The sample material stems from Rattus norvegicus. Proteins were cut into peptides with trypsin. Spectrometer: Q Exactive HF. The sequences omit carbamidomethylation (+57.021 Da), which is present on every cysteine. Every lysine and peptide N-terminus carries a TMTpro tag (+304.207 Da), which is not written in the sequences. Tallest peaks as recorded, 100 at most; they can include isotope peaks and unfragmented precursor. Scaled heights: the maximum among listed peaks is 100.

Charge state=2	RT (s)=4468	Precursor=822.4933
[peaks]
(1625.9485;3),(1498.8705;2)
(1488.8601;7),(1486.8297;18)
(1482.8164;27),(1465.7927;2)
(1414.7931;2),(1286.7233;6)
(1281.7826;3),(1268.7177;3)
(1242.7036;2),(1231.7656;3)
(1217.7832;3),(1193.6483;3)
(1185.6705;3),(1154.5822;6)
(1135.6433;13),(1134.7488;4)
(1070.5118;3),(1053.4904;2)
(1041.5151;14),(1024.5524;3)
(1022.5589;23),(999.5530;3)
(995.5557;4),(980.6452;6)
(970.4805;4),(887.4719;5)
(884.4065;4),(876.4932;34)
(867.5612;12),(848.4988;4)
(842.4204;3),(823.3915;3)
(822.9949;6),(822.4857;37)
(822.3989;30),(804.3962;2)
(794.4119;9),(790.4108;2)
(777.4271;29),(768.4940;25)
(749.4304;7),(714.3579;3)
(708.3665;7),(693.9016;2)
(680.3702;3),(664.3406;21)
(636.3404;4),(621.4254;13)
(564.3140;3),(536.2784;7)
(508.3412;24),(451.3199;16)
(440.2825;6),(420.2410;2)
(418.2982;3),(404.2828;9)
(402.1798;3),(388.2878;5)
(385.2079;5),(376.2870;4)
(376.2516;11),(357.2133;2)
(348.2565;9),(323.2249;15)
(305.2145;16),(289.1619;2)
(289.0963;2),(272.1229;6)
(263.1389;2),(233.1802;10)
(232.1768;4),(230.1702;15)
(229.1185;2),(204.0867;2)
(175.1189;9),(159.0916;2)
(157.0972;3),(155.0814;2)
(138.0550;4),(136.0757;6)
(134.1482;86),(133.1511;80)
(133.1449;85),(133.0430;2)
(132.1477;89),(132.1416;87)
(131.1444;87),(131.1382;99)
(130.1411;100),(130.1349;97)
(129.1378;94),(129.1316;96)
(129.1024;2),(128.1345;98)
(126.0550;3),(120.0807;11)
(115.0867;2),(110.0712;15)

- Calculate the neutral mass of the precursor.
  1642.972 Da = 2 × (m/z − 1.00728).

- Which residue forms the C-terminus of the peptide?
  K, that is, lysine.

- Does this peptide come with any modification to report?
  Negative.

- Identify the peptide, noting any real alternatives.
  ACQLVFIGK (0.99)

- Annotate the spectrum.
  451.3199 y1, 508.3412 y2, 621.4254 y3, 768.4940 y4, 867.5612 y5, 980.6452 y6, 376.2516 b1, 536.2784 b2, 664.3406 b3, 777.4271 b4, 876.4932 b5, 348.2565 a1, 636.3404 a3, 749.4304 a4, 848.4988 a5, 402.1798 int CQL, 120.0807 Imm-F, 133.0430 Imm-C(cam), 305.2145 intact tag, 128.1345 tag reporter, 129.1316 tag reporter, 129.1378 tag reporter, 130.1349 tag reporter, 130.1411 tag reporter, 131.1382 tag reporter, 131.1444 tag reporter, 132.1416 tag reporter, 132.1477 tag reporter, 133.1449 tag reporter, 133.1511 tag reporter, 134.1482 tag reporter

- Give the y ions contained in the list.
  y1, y2, y3, y4, y5 and y6.

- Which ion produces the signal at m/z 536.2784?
  The signal at m/z 536.2784 is annotated b2: the first 2 residues (AC), charge 1+.

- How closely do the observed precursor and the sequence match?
  Theory gives m/z 822.4936; the error is then -0.3 ppm.